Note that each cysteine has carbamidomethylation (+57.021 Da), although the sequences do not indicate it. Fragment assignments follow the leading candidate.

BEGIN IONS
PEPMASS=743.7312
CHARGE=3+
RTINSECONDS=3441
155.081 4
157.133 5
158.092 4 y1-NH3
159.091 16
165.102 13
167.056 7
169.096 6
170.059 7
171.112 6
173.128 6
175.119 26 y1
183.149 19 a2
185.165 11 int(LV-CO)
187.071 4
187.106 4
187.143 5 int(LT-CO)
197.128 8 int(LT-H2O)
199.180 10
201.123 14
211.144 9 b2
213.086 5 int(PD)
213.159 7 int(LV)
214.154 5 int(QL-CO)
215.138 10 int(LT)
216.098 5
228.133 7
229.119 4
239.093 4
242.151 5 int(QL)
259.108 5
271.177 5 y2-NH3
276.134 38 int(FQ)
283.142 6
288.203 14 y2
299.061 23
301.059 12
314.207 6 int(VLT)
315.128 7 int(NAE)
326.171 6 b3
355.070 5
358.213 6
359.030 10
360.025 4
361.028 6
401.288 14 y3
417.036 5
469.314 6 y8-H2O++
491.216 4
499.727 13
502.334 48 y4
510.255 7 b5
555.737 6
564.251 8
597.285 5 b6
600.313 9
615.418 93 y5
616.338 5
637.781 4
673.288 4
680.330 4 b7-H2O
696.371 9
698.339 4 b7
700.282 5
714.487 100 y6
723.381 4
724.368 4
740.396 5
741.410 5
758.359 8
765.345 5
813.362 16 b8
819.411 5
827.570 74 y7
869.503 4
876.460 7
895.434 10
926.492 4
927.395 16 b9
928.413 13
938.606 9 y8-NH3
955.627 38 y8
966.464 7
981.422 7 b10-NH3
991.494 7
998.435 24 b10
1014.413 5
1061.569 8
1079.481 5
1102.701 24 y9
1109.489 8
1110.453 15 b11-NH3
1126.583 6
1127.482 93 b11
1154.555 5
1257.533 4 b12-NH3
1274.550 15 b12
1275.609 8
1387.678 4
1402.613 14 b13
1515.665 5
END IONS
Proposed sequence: LPDPSSTDNAEFQLVLTIIR
Posterior probability: 95%
Mods: none
Molecular formula: C99H161N25O33
Theoretical neutral mass: 2228.1689 Da
Error: +1.3 ppm
Matched intensity: 66%
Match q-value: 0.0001

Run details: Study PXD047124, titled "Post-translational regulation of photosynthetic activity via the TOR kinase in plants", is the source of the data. The sample originates from Nicotiana benthamiana. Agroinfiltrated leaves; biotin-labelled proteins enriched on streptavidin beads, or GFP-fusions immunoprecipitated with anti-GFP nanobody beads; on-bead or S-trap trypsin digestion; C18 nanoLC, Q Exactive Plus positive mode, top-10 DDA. Recorded for this sample: material: leaf; treatment: biotin labelling; time: 2 h; extract: streptavidin enrichment of biotinylated proteins. Protein cleavage by trypsin. Fragmentation type: HCD.